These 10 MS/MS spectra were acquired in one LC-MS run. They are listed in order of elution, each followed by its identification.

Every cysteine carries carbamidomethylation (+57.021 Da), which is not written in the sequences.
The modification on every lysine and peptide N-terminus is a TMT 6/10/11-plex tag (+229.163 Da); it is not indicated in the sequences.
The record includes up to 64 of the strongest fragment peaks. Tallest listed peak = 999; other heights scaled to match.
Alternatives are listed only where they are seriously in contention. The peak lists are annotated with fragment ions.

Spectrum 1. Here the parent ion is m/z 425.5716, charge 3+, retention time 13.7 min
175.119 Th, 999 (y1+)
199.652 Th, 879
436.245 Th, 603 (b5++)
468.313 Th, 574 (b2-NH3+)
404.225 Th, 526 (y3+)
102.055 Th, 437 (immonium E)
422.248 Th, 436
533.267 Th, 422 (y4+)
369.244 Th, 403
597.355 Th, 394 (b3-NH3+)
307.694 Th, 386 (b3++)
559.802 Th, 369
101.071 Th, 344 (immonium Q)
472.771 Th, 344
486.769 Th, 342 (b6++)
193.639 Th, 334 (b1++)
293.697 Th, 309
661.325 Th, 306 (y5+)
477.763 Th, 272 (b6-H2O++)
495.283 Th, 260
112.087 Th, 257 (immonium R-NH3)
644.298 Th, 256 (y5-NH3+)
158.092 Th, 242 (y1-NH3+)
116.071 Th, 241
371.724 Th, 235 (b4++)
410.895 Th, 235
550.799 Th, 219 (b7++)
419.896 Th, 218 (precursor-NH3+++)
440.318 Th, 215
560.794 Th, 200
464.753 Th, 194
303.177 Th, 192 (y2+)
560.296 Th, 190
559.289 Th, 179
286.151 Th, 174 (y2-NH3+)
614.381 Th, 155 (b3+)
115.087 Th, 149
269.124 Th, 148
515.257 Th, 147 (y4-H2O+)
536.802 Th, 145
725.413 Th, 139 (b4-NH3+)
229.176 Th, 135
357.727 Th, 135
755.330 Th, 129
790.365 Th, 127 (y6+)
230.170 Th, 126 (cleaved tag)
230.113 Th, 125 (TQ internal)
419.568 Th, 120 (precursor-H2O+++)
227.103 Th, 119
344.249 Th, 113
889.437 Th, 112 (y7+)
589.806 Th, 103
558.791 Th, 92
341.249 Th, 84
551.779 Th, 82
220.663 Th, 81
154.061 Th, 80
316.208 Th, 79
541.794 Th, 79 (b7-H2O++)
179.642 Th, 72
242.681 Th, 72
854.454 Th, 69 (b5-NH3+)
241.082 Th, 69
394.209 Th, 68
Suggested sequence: RVEQETQR
Posterior probability: 0.99

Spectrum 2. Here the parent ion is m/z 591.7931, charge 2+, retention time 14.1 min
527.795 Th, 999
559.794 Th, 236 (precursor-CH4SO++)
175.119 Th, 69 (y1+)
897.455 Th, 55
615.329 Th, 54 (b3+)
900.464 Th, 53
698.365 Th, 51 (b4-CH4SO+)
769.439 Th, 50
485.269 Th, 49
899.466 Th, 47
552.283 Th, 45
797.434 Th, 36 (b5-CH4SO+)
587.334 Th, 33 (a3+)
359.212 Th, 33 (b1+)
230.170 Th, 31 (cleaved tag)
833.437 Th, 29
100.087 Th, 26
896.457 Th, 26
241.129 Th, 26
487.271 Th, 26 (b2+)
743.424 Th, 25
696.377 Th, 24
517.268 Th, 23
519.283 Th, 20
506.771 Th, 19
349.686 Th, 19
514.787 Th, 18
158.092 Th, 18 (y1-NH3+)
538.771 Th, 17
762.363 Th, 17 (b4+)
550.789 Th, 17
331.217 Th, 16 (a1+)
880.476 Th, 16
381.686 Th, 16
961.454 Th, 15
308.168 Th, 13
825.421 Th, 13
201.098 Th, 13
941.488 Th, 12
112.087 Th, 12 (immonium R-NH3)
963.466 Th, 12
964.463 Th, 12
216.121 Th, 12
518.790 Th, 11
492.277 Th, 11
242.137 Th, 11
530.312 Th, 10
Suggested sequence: EQQM(+15.99)VM(+15.99)R
Posterior probability: 0.90

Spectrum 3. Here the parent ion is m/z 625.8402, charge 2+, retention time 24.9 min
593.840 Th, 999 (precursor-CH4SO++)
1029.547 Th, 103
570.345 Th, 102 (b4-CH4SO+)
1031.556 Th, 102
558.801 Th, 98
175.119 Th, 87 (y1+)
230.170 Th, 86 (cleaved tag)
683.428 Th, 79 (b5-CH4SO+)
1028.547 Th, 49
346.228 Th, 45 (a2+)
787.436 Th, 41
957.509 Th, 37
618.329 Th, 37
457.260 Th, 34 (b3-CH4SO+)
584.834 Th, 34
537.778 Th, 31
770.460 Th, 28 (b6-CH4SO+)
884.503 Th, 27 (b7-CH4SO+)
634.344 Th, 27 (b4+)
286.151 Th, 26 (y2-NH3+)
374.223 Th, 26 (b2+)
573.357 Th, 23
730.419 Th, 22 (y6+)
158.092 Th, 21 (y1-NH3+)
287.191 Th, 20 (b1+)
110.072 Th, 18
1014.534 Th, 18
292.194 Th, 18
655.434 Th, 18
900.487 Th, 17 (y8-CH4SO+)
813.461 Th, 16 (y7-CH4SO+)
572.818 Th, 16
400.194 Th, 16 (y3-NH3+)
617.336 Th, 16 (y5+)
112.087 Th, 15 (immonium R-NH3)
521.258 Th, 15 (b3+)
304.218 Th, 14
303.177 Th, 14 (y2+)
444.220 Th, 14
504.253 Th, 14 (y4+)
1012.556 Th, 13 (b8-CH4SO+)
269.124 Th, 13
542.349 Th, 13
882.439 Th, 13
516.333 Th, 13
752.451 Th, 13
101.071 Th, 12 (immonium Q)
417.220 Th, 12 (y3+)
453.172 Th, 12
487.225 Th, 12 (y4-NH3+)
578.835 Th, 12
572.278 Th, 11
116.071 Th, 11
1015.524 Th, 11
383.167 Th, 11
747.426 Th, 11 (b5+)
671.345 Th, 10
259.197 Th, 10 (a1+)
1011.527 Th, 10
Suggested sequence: GSM(+15.99)LISNQR
Posterior probability: 0.90

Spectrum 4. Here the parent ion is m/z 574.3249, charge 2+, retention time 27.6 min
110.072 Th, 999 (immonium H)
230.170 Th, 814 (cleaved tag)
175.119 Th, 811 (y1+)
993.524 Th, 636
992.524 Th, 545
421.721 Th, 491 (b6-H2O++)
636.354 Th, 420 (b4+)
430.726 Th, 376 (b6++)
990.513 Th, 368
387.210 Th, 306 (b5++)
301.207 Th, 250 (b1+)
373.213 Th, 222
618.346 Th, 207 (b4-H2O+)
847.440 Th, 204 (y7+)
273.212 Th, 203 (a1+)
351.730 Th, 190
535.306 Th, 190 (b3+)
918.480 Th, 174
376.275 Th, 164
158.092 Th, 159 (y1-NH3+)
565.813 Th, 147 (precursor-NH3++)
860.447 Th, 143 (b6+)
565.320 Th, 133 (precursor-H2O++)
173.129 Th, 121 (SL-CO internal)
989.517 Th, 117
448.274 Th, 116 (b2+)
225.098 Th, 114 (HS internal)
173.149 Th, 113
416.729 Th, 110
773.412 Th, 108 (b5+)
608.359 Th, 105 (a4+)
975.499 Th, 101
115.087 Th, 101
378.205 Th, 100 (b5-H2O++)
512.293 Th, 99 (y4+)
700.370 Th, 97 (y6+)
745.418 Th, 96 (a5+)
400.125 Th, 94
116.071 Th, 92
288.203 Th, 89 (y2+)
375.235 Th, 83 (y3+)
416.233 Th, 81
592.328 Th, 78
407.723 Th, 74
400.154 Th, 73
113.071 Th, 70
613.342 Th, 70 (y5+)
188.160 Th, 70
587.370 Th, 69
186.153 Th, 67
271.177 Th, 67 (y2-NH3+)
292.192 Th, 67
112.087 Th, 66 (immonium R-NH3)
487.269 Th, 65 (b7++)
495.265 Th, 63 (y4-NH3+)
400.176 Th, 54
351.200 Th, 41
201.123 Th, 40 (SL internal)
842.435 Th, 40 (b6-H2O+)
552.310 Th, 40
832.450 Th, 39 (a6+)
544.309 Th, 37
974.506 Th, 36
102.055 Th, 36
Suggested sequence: AFSTHSLR
Posterior probability: 0.99

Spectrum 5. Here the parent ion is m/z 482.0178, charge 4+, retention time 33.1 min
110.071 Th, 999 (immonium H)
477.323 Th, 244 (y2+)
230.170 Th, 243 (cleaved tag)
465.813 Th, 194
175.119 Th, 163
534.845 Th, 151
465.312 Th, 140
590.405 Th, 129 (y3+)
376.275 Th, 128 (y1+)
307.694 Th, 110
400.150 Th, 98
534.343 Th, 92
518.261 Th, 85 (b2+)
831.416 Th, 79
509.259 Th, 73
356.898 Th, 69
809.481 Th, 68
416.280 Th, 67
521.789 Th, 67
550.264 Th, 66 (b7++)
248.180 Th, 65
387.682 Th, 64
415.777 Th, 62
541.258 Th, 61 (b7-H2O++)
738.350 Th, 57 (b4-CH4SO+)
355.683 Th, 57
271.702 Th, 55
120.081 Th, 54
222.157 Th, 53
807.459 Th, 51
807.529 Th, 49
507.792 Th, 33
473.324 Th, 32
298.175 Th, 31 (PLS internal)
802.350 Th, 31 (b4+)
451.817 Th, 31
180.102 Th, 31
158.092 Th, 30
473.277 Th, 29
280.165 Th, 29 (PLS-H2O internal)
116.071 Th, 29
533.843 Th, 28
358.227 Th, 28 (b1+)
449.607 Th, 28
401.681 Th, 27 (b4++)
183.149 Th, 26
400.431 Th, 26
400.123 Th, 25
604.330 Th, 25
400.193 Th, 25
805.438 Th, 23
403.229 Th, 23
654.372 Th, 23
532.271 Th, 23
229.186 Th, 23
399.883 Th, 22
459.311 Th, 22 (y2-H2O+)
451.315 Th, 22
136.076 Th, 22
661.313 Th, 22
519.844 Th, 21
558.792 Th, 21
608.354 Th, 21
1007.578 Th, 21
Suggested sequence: QCM(+15.99)HPLSVHLTK
Posterior probability: 0.99

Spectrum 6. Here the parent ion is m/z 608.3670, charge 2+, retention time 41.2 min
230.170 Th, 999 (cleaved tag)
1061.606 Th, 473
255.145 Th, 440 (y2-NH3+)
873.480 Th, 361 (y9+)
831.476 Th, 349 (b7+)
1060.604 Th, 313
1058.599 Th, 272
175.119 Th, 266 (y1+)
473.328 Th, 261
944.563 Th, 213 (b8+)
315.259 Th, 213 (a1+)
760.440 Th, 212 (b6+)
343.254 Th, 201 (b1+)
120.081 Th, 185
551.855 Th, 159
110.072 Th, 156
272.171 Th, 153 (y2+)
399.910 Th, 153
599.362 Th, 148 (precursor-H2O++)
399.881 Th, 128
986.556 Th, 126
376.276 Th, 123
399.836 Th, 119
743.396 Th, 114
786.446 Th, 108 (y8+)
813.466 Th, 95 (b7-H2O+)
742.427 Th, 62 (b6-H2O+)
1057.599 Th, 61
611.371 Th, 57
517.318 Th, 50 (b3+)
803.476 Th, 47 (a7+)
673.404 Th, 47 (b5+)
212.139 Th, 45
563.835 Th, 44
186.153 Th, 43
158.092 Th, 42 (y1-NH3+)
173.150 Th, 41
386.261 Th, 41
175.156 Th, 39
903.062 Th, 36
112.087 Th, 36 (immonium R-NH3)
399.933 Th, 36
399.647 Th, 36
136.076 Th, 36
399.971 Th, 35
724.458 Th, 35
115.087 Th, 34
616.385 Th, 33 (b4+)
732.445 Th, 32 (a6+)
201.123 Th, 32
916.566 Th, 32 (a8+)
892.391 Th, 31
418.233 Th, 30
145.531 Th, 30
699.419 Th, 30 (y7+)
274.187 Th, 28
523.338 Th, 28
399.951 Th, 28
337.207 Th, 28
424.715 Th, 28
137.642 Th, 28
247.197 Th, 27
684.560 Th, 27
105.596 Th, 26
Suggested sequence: ISSVGSALPR
Posterior probability: 0.99

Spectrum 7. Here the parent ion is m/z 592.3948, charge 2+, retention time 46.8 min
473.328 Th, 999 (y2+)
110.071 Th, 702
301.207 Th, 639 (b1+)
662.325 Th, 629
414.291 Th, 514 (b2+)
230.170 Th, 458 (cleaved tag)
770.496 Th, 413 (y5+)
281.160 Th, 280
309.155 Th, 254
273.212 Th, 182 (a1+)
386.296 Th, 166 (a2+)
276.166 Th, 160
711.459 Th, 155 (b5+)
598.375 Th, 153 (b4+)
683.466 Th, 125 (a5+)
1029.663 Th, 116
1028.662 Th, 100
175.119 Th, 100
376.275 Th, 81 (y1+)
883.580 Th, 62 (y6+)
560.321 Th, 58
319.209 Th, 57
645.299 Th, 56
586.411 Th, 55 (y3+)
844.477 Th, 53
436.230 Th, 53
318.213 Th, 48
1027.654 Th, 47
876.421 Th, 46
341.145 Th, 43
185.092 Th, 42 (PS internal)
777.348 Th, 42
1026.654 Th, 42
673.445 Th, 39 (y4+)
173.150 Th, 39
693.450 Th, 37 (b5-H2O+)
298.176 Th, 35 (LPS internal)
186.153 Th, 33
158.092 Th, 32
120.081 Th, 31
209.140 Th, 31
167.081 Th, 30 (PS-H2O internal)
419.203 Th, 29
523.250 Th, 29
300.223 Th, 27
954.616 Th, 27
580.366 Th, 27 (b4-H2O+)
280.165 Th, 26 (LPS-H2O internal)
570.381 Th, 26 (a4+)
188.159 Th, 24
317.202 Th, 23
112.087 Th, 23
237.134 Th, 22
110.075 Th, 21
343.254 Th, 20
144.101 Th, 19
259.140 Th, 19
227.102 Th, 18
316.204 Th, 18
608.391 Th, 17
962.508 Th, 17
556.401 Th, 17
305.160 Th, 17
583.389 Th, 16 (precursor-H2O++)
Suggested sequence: ALPSIPK
Posterior probability: 0.99

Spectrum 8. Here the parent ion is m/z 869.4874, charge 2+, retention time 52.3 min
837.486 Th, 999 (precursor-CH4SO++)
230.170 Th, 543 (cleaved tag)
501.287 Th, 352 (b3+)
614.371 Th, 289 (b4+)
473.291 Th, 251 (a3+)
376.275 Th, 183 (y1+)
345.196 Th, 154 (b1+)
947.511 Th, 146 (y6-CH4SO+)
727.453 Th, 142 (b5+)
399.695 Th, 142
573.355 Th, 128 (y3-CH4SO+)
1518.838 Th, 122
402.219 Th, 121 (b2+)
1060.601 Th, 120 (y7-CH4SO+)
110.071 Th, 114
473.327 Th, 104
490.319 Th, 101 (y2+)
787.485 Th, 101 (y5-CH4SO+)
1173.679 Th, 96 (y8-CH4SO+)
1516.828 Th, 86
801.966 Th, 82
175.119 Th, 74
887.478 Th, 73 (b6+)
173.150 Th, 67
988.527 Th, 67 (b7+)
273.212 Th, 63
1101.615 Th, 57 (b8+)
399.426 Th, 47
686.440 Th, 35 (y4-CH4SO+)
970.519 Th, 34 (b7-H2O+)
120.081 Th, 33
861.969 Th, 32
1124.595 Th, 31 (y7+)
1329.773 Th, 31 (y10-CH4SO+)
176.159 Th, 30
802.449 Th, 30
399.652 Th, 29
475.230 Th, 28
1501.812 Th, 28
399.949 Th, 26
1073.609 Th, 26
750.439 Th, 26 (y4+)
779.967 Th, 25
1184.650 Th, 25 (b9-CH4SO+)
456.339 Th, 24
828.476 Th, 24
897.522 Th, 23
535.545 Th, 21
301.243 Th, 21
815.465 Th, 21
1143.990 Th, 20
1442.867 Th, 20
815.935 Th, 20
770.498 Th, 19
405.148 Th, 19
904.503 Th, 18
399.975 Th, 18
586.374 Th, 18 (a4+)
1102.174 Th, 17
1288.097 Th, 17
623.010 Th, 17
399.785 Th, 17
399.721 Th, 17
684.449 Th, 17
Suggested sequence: DGVILCTLM(+15.99)NK
Posterior probability: 0.99

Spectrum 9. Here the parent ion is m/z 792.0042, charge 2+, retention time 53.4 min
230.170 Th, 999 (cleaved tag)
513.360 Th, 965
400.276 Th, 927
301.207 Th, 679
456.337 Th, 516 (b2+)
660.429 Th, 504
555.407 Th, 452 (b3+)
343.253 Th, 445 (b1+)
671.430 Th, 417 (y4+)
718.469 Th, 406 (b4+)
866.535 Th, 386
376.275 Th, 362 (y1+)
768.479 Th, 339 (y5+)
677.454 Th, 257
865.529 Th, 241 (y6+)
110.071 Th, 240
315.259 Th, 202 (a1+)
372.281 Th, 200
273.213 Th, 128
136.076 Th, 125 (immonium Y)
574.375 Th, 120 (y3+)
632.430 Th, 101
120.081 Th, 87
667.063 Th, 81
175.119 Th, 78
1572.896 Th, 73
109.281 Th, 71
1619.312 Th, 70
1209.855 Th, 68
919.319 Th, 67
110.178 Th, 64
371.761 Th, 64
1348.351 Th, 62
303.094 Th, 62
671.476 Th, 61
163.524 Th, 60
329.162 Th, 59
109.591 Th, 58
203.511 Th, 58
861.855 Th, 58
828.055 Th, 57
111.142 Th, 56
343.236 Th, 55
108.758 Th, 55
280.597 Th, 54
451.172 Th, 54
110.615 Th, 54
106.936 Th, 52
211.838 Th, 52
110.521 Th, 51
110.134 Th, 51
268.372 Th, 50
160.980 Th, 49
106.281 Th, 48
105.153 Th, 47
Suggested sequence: LIVYPPPPTK
Posterior probability: 0.99

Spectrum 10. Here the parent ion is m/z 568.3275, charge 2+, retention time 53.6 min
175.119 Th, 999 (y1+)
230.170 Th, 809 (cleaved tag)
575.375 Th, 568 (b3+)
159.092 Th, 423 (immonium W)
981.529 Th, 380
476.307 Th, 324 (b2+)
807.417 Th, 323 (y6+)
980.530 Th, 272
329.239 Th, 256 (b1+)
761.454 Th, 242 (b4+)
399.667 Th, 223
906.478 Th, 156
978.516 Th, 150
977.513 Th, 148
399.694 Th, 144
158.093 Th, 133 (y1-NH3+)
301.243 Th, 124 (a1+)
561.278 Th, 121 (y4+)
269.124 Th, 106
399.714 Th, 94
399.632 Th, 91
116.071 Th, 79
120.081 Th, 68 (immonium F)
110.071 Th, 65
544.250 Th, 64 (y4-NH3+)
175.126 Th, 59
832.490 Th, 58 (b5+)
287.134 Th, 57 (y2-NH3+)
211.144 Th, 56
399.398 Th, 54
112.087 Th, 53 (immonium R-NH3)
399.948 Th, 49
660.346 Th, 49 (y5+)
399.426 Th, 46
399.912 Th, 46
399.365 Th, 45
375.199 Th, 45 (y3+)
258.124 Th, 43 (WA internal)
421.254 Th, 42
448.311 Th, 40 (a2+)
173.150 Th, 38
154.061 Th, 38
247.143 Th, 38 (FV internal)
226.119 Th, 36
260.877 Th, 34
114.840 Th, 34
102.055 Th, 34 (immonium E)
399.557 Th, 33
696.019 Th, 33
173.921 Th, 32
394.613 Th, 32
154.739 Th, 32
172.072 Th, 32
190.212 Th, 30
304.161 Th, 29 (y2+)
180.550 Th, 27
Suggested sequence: VFVWAER
Posterior probability: 0.99

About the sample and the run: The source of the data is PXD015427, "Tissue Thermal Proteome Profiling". Source organism: Rattus norvegicus. Enzyme used for proteolysis: trypsin. Mass spectrometer Q Exactive, fragmentation HCD.